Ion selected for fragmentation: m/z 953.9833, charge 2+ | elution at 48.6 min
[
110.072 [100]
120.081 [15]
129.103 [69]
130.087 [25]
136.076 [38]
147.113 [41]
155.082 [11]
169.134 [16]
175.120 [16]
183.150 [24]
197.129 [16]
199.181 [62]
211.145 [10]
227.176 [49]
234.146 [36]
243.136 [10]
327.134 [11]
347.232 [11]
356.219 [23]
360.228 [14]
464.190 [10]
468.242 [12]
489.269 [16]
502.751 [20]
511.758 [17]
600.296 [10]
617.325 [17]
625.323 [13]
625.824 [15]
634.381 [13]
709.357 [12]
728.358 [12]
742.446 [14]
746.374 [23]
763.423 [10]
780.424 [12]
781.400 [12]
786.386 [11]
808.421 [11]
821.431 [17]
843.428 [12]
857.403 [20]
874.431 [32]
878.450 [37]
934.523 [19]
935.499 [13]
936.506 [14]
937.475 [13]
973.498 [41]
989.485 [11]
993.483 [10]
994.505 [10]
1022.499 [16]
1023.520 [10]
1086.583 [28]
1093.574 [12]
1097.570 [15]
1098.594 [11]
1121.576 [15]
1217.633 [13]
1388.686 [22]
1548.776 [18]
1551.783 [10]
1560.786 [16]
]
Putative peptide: LLEYGNMLVQEQENVK 0.99
Mass error: +0.8 ppm
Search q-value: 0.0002
Explained peaks: 129.103 y1-H2O | 199.181 a2 | 227.176 b2 | 147.113 y1 | 973.498 y8 | 136.076 imm Y | 874.431 y7 | 1086.583 y9 | 130.087 y1-NH3 | 746.374 y6 | 356.219 b3 | 1388.686 y12 | 857.403 y7-NH3 | 617.325 y5 | 489.269 y4 | 360.228 y3 | 1217.633 y10 | 728.358 y6-H2O | 600.296 y5-NH3

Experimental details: The proteins were cleaved with trypsin. Fragmented by HCD.